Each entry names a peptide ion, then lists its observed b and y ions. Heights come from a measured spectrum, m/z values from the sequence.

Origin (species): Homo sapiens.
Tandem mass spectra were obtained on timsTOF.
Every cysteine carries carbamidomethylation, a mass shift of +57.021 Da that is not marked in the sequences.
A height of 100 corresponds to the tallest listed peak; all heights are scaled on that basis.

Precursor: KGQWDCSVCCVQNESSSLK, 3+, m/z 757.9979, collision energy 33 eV
641.244=100 = b10^2+
1121.450=95 = b9
650.336=93 = y6
764.378=85 = y7
1311.567=85 = y11
561.229=80 = b9^2+
961.420=73 = b8
434.261=55 = y4
892.437=52 = y8
1151.536=49 = y10
347.229=47 = y3
1380.549=38 = b11
991.505=31 = y9
521.293=30 = y5
862.351=26 = b7
775.319=11 = b6

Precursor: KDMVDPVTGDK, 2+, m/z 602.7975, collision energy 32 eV
731.357=100 = y7
420.209=93 = y4
589.265=89 = b5
519.277=86 = y5
686.318=82 = b6
785.386=80 = b7
616.330=70 = y6
961.466=62 = y9
830.425=60 = y8
474.238=56 = b4
1076.493=34 = y10
886.434=23 = b8

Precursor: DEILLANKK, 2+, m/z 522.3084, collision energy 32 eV
389.251=100 = y3
686.456=60 = y6
245.077=55 = b2
573.372=45 = y5
471.245=41 = b4
358.161=36 = b3
275.208=35 = y2
799.540=31 = y7
460.288=26 = y4

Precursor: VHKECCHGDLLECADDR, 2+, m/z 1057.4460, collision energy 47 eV
654.303=100 = b5
765.283=90 = y6
814.333=85 = b6
1163.500=80 = y10
1008.414=76 = b8
1106.478=55 = y9
878.367=39 = y7
991.451=30 = y8
1123.441=13 = b9